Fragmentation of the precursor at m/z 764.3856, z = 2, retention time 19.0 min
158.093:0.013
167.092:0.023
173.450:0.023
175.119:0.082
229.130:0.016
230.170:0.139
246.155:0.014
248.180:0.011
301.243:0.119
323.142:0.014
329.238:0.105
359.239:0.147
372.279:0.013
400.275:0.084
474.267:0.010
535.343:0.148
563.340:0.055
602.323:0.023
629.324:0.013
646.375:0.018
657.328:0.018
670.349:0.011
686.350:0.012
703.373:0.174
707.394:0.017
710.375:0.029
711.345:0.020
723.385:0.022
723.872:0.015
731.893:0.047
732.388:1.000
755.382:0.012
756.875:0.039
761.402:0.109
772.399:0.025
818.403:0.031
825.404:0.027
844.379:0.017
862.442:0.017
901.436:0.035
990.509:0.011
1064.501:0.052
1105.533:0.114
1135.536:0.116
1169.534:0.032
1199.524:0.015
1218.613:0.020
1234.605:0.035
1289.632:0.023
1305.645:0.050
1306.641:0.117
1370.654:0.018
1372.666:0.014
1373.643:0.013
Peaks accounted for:
  158.093 y1-NH3
  175.119 y1
  229.130 y2-NH3
  230.170 cleaved tag
  246.155 y2
  301.243 a1
  329.238 b1
  359.239 y3
  372.279 a2
  400.275 b2
  474.267 y4
  535.343 a3
  563.340 b3
  602.323 y5
  646.375 b4-CH4SO
  686.350 y6-NH3
  703.373 y6
  710.375 b4
  732.388 prec-CH4SO++
  755.382 prec-H2O++
  761.402 b5-CH4SO
  818.403 y7
  825.404 b5
  901.436 y8-CH4SO
  990.509 b7-CH4SO
  1064.501 y9-CH4SO
  1105.533 b8-CH4SO
  1135.536 y10-CH4SO
  1169.534 b8
  1199.524 y10
  1218.613 b9-CH4SO
Proposed peptides:
  (+229.16)-VAYM(+15.99)DTQDIAR (confidence 99%)
PTMs: a TMT 6/10/11-plex tag on the N-terminus and oxidation on M4 | Calculated mass: 1526.7602 Da | Share of listed intensity explained: 82% | Bonds covered: 10 of 10 | Neutral mass: 1526.757 Da | Residues whose order the peaks leave open: none

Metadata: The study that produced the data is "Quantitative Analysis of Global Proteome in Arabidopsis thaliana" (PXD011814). The sample under study is from Arabidopsis thaliana. The sample: material: seedling. The digesting enzyme was trypsin. The spectra come from Q Exactive, and fragmentation was by HCD.